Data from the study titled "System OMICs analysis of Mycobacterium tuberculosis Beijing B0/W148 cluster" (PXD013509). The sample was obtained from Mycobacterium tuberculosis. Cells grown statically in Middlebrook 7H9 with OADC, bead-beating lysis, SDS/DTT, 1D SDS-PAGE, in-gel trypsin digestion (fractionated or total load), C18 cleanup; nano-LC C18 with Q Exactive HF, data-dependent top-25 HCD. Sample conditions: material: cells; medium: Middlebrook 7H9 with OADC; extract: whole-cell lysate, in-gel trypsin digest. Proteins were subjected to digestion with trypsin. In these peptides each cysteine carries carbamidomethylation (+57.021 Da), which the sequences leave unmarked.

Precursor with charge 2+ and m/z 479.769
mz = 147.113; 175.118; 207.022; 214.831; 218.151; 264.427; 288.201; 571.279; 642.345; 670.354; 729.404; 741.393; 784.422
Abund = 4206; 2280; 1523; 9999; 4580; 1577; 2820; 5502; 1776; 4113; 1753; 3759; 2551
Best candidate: RGDLEVAAK
Probability correct: 99%
Intensity explained: 53%; Species: Mycobacterium tuberculosis; Order not shown by the fragments: R1-E5
Peak annotations: {"y(1)": 147.11, "y(2)": 218.15, "b(5)": 571.28, "b(6)": 670.35, "b(7)": 741.39, "y(8)-H2O": 784.42}